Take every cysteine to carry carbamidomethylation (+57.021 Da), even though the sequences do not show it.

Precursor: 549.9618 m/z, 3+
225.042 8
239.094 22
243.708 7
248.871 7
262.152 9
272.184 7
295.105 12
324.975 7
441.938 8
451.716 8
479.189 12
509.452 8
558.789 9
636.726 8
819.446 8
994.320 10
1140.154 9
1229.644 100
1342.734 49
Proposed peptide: SAFILLTEPERESR
How sure: 90%
Other contenders: n/a
Calculated mass: 1646.8628 Da; Precursor mass error: +0.5 ppm; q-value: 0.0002; Protein match: Dimethylglycine dehydrogenase, mitochondrial (CELE_Y37E3.17, A0A486WWC6); Species: Caenorhabditis elegans; Precursor neutral mass: 1646.864 Da; Order taken from the database: S1-F3, L6-T7, E8-E12, S13-R14
Interpreted peaks:
225.042 8 unknown
239.094 22 unknown
243.708 7 unknown
248.871 7 unknown
262.152 9 y2
272.184 7 unknown
295.105 12 unknown
324.975 7 unknown
441.938 8 unknown
451.716 8 y7^2
479.189 12 unknown
509.452 8 unknown
558.789 9 y9^2
636.726 8 unknown
819.446 8 unknown
994.320 10 unknown
1140.154 9 unknown
1229.644 100 y10
1342.734 49 y11

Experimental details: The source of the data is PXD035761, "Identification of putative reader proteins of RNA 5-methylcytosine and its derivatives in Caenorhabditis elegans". In terms of species, the sample is from Caenorhabditis elegans. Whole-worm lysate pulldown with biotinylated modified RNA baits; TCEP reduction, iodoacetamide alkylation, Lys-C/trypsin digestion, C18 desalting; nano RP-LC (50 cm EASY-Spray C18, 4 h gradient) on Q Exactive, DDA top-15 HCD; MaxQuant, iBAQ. The sample: material: whole worm lysate, RNA bait pulldown; time: gravid adult; medium: NGM plates with E. coli HB101. The digesting enzyme was trypsin. For these measurements the instrument was Q Exactive. Fragment m/z values are singly charged equivalents where a charge could be assigned, and as recorded otherwise.